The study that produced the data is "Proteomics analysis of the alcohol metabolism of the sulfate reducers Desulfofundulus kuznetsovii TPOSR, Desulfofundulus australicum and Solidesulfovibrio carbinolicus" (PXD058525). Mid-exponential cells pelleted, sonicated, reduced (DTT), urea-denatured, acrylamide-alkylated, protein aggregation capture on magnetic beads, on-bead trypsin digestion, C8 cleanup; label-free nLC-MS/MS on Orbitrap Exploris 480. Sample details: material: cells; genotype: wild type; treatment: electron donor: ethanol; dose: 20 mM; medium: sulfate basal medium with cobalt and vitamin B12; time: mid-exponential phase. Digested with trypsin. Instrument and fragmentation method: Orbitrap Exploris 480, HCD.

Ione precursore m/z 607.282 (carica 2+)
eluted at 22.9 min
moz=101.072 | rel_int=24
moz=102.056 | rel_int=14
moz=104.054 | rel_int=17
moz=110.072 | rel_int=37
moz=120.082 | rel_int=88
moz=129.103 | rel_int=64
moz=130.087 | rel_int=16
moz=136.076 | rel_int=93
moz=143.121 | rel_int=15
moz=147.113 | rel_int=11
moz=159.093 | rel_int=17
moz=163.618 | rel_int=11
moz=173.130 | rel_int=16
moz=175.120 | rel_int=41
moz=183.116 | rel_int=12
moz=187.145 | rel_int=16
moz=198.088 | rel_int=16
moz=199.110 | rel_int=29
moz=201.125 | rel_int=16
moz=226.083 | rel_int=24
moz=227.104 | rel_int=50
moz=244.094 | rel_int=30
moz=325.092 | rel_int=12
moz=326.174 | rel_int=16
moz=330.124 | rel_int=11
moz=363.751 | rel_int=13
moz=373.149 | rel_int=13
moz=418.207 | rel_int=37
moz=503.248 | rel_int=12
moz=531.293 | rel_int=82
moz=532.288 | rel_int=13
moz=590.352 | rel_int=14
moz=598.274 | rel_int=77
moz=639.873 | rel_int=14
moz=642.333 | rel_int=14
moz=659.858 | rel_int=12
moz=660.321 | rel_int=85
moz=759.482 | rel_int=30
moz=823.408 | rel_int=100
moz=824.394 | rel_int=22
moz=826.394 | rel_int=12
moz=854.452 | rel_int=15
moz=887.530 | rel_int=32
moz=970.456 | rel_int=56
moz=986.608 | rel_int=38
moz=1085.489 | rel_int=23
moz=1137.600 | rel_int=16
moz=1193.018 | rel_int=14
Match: QDFYELNER (confidence 0.99)
Chemical formula: C53H76N14O19 | Calculated monoisotopic mass: 1212.5411 Da | Intensity explained: 56% | Source protein: DNA ligase (ligA, A0A4P6HS16) | Position in protein: 191-199 | Measured neutral mass: 1212.549 Da | Order not shown by the fragments: N7-E8
Identified fragments:
y6	823.408
immonium Y	136.076
immonium F	120.082
y5	660.321
y4	531.293
p-H2O++	598.274
y7	970.456
y1	175.120
y3	418.207
b2	244.094
b2-H2O	226.083
a1	101.072
y8	1085.489
y5-H2O	642.333
immonium E	102.056
b3-H2O	373.149